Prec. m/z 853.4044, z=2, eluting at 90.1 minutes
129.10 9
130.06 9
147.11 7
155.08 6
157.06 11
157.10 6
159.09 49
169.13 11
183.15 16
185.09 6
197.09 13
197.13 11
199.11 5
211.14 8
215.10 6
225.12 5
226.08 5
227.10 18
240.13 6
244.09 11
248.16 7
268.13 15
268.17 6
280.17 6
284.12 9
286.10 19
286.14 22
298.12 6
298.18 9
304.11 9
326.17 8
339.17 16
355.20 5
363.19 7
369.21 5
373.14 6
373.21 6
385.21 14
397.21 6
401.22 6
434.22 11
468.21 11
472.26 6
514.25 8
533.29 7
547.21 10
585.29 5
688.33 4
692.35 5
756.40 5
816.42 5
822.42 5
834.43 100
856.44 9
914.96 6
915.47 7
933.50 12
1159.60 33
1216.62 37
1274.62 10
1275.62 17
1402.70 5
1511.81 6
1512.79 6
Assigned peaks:
y1 +K	147.11
y3 +SE	363.19
y4 +A	434.22
y5 +V	533.29
y8 +PGF	834.43
y9 +V	933.50
y11 +PE	1159.60
y12 +G	1216.62
y13 +W	1402.70
b3 +SSE	304.11
b5 +WG	547.21
y1-H2O	129.10
y8-H2O	816.42
b2-H2O	157.06
b3-H2O	286.10
int. GP	155.08
int. VP-CO	169.13
int. VP	197.13
int. PE-CO	199.11
int. PE	227.10
int. GPE	284.12
int. PEV	326.17
int. VPGF	401.22
int. PGFVA	472.26
imm(W)	159.09
Likeliest peptide: SSEWGPEVPGFVASEK
Posterior probability: 99%
Modified residues: none | Calculated mass: 1704.7995 Da | Backbone bonds with an ion: 9 of 15 | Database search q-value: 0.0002 | Measured neutral mass: 1704.794 Da | Order not shown by the fragments: S1-E3, P6-E7, P9-F11, S14-E15

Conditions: Origin (species): Marchantia polymorpha. Enzyme used for proteolysis: trypsin. The peptide ions were fragmented by HCD; the mass spectrometer was Orbitrap Exploris 480.